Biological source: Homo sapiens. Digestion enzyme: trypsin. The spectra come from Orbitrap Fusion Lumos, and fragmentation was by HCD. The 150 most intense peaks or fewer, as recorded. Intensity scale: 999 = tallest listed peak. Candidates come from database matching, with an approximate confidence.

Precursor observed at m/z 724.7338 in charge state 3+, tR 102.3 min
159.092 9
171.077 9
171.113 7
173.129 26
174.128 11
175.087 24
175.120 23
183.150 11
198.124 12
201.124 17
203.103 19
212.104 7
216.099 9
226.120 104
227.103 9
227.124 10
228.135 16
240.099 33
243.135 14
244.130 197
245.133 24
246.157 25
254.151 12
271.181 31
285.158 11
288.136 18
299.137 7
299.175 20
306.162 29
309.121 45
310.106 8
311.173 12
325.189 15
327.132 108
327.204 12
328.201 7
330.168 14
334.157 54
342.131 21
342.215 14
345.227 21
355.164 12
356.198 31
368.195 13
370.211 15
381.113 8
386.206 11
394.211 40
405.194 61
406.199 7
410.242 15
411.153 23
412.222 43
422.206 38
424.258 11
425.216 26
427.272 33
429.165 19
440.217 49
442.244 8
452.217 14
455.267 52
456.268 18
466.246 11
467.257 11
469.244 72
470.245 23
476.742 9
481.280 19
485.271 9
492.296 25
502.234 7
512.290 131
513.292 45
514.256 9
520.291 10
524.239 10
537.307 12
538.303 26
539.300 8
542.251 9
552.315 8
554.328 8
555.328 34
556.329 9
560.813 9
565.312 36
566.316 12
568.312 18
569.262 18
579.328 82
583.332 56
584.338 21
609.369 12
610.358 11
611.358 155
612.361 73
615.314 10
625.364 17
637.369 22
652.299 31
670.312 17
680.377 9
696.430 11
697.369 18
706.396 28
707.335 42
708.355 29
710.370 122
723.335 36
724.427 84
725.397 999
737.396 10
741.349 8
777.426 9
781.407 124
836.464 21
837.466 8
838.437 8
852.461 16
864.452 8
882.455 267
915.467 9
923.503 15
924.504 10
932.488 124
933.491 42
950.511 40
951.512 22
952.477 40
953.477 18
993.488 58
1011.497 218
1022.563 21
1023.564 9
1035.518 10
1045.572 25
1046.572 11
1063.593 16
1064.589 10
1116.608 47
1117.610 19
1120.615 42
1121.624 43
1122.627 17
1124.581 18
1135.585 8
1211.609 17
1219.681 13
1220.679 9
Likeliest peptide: AGAGLGGVPGVGGLGVSAGAVVPQPGA [90%]
Molecular formula: C95H158N28O30; Mass error: +4.5 ppm; Matched intensity: 19%; Cleavages seen: 11 of 26; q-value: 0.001; Organism: Homo sapiens; Measured neutral mass: 2171.180 Da; Peptide ends: one end was not made by the enzyme
Fragment matches:
mz,ion
244.130,y3
469.244,y5
568.312,y6
370.211,b5
680.377,b9
737.396,b10
836.464,b11
950.511,b13
1063.593,b14
1120.615,b15
1219.681,b16
226.120,y3-H2O
355.164,y4-NH3
452.217,y5-NH3
466.246,b7-H2O
565.312,b8-H2O
932.488,b13-H2O
1045.572,b14-H2O
342.215,a5
227.124,y3-H2O isotope
245.133,y3 isotope
470.245,y5 isotope
566.316,b8-H2O isotope
837.466,b11 isotope
933.491,b13-H2O isotope
951.512,b13 isotope
1046.572,b14-H2O isotope
1064.589,b14 isotope
1121.624,b15 isotope
1122.627,b15 2nd isotope
1220.679,b16 isotope